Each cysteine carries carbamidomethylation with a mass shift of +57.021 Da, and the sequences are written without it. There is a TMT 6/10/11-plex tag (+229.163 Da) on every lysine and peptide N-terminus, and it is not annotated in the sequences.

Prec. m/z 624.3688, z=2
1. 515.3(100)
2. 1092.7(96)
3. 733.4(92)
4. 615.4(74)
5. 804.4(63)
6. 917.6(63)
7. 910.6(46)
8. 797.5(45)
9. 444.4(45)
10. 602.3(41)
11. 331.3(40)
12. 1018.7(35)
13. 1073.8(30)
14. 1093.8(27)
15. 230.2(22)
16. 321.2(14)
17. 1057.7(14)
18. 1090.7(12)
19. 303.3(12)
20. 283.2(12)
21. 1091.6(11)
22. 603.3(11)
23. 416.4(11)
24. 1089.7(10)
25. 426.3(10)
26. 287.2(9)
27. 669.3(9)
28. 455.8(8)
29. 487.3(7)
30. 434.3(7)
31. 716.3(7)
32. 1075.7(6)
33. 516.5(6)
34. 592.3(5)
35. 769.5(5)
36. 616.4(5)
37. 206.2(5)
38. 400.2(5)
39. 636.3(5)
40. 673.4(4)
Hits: {"TIAPGQLYR": "99%"}
Modifications: only the fixed ones; Formula: C54[13C]4H95N14[15N]O15; Monoisotopic mass: 1246.7237 Da; Bonds covered: 8 of 8; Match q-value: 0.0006; Protein: E3 ubiquitin-protein ligase HERC2 (PAPYR_6903, A0ABQ8UH86); Protein's organism: Paratrimastix pyriformis; Measured neutral mass: 1246.723 Da
Assigned peaks:
mz,ion
303.3,a1
321.2,y2-NH3
331.3,b1
416.4,a2
426.3,b2-H2O
434.3,y3-NH3
444.4,b2
487.3,a3
515.3,b3
615.4,p-H2O 2+
636.3,y5
669.3,b5
716.3,y6-NH3
733.4,y6
769.5,a6
797.5,b6
804.4,y7
910.6,b7
917.6,y8
1073.8,b8

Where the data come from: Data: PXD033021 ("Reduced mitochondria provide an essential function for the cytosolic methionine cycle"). The biological source of the sample is Paratrimastix pyriformis. Recorded for this sample: material: cells; tmt channels: differential centrifugation subcellular fractions (LOPIT). Digestion protease: trypsin. Run on Orbitrap Fusion, fragmented with CID. Fragments were measured at unit resolution, so match them within 0.5 m/z.